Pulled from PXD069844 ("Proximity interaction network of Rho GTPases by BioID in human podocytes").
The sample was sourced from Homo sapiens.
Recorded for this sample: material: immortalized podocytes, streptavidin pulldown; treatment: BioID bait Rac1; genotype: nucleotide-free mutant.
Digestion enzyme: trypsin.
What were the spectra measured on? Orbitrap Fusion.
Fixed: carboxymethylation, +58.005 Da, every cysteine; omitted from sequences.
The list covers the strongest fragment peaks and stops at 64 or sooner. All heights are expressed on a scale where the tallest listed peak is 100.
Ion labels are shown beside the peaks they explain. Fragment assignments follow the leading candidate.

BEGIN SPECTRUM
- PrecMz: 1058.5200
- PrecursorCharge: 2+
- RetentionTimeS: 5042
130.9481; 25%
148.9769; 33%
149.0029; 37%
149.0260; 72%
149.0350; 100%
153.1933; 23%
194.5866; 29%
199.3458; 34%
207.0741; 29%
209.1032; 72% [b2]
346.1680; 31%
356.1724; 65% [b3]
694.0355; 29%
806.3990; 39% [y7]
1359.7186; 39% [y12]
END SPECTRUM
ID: AHFSGQELNVVQIEENSSK
Probability: 0.60